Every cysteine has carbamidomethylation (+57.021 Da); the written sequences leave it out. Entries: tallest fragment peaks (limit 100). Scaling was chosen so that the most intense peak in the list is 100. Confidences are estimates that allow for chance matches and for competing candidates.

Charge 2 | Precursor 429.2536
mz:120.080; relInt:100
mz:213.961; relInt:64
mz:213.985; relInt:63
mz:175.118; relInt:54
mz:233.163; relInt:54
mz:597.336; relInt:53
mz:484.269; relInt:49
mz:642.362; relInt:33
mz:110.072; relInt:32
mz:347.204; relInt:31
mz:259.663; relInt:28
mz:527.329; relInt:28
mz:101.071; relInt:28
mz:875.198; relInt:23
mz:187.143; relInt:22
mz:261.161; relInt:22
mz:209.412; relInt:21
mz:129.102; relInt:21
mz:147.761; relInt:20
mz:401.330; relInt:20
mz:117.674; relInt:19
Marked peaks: 120.080 is immonium F | 175.118 is y(1)+ | 233.163 is a(2)+ | 597.336 is y(5)+ | 484.269 is y(4)+ | 110.072 is immonium H | 347.204 is y(3)+ | 261.161 is b(2)+
Candidate sequences:
- FLIHTAR, probability 0.98
Modifications: none
Elemental formula: C40H64N12O9
Calculated monoisotopic mass: 856.4919 Da
Precursor error: +0.8 ppm
Share of listed intensity explained: 50%
Backbone bonds with an ion: 4 of 6
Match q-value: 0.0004
Neutral mass: 856.493 Da

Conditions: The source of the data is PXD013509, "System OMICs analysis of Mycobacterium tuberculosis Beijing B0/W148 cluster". The material is from Mycobacterium tuberculosis. Proteogenomic and multi-omics characterisation of Mycobacterium tuberculosis strain RUS_B0, a representative of the Beijing B0/W148 cluster, compared with reference strain H37Rv. Label-free proteomics of cultured cells was combined with genome and RNA-seq data to find expression differences, correct gene start sites and identify new genes; the H37Rv proteome came from a separate dataset. Sample details: material: cells; medium: Middlebrook 7H9 with OADC; extract: whole-cell lysate, in-gel trypsin digest. Enzyme: trypsin. Instrument for these spectra: Q Exactive.